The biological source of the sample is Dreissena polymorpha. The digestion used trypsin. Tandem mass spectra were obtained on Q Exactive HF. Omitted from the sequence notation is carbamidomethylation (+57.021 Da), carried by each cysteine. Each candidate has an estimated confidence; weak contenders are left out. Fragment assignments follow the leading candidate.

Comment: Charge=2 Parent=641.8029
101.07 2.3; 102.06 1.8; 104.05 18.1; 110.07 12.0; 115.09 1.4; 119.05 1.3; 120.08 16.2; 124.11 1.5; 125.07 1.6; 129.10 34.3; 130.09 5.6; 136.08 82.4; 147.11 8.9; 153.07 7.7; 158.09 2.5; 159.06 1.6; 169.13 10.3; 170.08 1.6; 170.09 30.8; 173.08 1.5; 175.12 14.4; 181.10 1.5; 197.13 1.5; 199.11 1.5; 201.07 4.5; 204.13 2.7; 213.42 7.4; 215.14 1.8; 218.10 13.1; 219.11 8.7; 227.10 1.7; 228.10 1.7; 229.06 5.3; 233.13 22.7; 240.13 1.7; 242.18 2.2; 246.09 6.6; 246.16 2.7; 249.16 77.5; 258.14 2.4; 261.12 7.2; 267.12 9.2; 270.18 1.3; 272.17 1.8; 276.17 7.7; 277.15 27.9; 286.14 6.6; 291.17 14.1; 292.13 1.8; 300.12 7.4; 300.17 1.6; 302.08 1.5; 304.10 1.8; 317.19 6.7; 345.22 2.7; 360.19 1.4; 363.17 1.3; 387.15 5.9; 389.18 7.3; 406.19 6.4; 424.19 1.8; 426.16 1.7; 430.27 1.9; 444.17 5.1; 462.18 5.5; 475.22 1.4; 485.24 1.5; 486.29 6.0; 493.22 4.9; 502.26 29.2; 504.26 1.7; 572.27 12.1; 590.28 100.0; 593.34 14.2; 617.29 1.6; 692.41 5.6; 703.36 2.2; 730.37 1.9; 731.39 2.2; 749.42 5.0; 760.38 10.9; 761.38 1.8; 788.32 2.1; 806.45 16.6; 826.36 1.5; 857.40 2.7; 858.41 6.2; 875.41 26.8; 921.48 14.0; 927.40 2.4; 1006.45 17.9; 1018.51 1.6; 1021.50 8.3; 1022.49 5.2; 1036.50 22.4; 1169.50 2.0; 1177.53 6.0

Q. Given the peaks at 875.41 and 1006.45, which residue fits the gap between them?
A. The distance between the peaks is 131.04, which fits the residue mass of methionine (M), 131.04.

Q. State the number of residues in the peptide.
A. Residues: 12.

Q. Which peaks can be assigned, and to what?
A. {"y1+ +K": 147.11, "y2+ +G": 204.13, "y3+ +S": 291.17, "y4+ +D": 406.19, "y6+ +PS": 590.28, "y7+ +I": 703.36, "y8+ +G": 760.38, "y9+ +N[Deamidated]": 875.41, "y10+ +M": 1006.45, "y11+ +Y": 1169.50, "b2+ +IY": 277.15, "y1-H2O+": 129.10, "y1-NH3+": 130.09, "y5-H2O+": 475.22, "y6-H2O+": 572.27, "y9-H2O+": 857.40, "a2+": 249.16, "internal N[Deamidated]GI": 286.14, "internal PSD": 300.12, "internal MN[Deamidated]G": 304.10, "internal PSDS": 387.15, "internal PSDSG": 444.17, "imm M": 104.05, "imm Y": 136.08}

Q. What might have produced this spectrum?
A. IYMN[Deamidated]GIPSDSGK
Confidence: 99%

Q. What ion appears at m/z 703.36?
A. Identity of m/z 703.36: y7+ - the last 7 residues (IPSDSGK), charge 1+.